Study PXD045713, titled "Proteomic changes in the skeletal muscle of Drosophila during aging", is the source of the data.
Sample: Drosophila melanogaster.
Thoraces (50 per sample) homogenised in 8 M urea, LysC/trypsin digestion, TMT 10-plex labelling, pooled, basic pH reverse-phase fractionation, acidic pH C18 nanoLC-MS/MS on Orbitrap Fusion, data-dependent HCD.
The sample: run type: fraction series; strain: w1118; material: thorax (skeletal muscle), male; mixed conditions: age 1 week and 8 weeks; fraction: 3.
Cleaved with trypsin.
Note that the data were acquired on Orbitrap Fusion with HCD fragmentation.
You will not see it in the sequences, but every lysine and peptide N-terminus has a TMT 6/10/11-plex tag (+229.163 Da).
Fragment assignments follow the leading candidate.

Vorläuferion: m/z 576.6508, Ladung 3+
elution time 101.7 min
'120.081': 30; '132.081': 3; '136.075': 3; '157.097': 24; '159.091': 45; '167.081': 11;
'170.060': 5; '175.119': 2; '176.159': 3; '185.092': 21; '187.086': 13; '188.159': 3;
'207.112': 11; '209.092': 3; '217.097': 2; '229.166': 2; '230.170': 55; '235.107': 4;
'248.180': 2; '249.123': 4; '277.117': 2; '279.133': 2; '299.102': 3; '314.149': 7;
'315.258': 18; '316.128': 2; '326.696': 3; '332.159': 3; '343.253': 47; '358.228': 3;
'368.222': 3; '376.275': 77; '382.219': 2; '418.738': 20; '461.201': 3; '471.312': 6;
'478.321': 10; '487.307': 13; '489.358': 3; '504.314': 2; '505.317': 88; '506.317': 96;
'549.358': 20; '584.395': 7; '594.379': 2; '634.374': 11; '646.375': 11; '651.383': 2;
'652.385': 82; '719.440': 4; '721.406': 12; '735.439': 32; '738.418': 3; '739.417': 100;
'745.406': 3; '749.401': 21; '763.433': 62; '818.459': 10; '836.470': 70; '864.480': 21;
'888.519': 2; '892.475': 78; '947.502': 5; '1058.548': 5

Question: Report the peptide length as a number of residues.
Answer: Its length is 10 residues.

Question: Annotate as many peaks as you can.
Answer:
| m/z | ion |
|---|---|
| 376.275 | y1 |
| 505.317 | y2 |
| 652.385 | y3 |
| 326.696 | y3++ |
| 739.417 | y4 |
| 836.470 | y5 |
| 418.738 | y5++ |
| 343.253 | b1 |
| 506.317 | b2 |
| 763.433 | b4 |
| 892.475 | b5 |
| 487.307 | y2-H2O |
| 634.374 | y3-H2O |
| 721.406 | y4-H2O |
| 818.459 | y5-H2O |
| 947.502 | y6-H2O |
| 1058.548 | b7-H2O |
| 315.258 | a1 |
| 478.321 | a2 |
| 549.358 | a3 |
| 735.439 | a4 |
| 864.480 | a5 |
| 157.097 | internal-PS-CO |
| 167.081 | internal-PS-H2O |
| 185.092 | internal-PS |
| 207.112 | internal-YA-CO |
| 235.107 | internal-YA |
| 249.123 | internal-FE-CO |
| 277.117 | internal-FE |
| 314.149 | internal-PSF-H2O |
| 316.128 | internal-WE |
| 332.159 | internal-PSF |
| 461.201 | internal-EPSF |
| 120.081 | F immonium |
| 136.075 | Y immonium |
| 159.091 | W immonium |
| 230.170 | whole tag |

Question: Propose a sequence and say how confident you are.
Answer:
#1 LYAWEPSFEK (confidence 0.99)